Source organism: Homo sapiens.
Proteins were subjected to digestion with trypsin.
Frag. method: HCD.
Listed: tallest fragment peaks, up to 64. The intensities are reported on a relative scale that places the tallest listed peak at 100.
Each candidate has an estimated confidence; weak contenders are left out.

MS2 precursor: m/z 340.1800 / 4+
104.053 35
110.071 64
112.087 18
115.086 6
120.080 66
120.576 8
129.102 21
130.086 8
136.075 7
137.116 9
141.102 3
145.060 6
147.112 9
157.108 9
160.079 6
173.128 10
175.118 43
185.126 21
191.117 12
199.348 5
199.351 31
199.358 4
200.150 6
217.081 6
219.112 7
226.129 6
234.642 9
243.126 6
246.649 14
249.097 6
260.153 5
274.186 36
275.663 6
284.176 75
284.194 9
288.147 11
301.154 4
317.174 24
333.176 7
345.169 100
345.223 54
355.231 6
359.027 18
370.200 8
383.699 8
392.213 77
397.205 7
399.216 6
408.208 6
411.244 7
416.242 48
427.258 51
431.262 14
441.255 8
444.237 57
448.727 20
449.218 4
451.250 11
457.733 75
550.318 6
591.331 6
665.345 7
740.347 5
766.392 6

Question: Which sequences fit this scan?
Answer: RMGVMTDVHRR (0.99)

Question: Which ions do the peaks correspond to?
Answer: 175.118 -> y1, 234.642 -> y3++, 284.176 -> y4++, 392.213 -> y6++, 457.733 -> y7++, 301.154 -> y10++++, 288.147 -> b2, 345.169 -> b3, 444.237 -> b4, 157.108 -> y1-H2O, 451.250 -> y3-NH3, 226.129 -> y3-NH3++, 550.318 -> y4-NH3, 275.663 -> y4-NH3++, 665.345 -> y5-NH3, 333.176 -> y5-NH3++, 766.392 -> y6-NH3, 383.699 -> y6-NH3++, 448.727 -> y7-H2O++, 449.218 -> y7-NH3++, 260.153 -> a2, 317.174 -> a3, 416.242 -> a4, 217.081 -> TD internal, 104.053 -> M immonium, 110.071 -> H immonium, 112.087 -> R-NH3 immonium